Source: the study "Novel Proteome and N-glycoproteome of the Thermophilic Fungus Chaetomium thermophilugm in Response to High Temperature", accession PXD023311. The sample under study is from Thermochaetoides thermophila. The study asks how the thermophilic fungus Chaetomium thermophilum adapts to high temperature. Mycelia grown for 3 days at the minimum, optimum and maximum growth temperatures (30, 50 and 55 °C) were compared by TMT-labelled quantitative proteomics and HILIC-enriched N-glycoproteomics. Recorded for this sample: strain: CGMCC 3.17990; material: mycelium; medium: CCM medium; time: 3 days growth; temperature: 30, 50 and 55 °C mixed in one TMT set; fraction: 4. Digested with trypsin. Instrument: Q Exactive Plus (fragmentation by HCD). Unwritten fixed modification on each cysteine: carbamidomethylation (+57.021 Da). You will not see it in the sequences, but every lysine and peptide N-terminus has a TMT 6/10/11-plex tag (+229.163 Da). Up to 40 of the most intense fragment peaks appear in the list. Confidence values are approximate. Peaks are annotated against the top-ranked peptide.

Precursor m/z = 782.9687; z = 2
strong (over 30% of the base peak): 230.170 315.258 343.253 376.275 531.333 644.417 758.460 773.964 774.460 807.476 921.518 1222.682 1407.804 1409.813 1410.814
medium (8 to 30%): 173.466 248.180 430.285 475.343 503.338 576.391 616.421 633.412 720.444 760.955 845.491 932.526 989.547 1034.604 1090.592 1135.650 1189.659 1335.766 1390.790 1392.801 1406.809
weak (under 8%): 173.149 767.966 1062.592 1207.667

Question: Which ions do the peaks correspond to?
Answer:
230.170 cleaved tag
774.460 precursor-NH3 2+
376.275 y1
1222.682 y10
343.253 b1
921.518 y7
773.964 precursor-H2O 2+
807.476 y6
531.333 b3
315.258 a1
758.460 b5
644.417 b4
430.285 b2
720.444 y5
1090.592 b9
633.412 y4
1034.604 y8
1135.650 y9
475.343 y2
845.491 b6
1189.659 b10
932.526 b7
989.547 b8
616.421 a4
503.338 a3
576.391 y3
1062.592 a9

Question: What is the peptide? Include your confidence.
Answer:
#1 LSTLNSSGTVK 0.99

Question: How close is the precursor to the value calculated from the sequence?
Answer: The m/z calculates to 782.9692, so the error is -0.6 ppm.

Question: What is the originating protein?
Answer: Putative rho-GTPase-activating protein (CTHT_0029220, G0S834, Chaetomium thermophilum), residues 666 to 676.

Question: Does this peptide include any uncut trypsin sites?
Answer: Missed sites: 0.

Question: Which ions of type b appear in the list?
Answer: b1, b2, b3, b4, b5, b6, b7, b8, b9 and b10.